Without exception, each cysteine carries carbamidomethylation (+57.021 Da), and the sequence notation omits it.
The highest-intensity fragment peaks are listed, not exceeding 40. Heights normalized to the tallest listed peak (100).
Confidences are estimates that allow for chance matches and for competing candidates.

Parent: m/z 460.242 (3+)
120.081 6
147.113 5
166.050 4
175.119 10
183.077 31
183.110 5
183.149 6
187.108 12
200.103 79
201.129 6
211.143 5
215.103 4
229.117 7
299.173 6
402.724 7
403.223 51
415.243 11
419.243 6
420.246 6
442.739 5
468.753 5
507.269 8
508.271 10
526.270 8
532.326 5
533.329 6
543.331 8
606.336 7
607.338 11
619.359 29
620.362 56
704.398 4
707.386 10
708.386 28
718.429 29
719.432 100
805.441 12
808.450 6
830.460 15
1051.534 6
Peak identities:
- 147.113: y1 +K
- 543.331: y4 +PLW
- 808.450: y7 +GAH
- 468.753: y9++ +GA
- 1051.534: y10 +N(deam)
- 526.270: y10++
- 229.117: b2 +ID
Proposed peptides:
* IDVN(deam)GAGAHPLWK - 0.80
Neutral mass: 1377.704 Da

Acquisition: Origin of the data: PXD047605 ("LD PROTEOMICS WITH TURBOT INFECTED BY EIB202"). This sample is of Scophthalmus maximus origin. Sample details: material: liver lipid droplets; time: 48 hours post-injection; treatment: PBS injection (control). The proteins had been digested by trypsin. The measurements used Q Exactive HF as the mass spectrometer and HCD for fragmentation.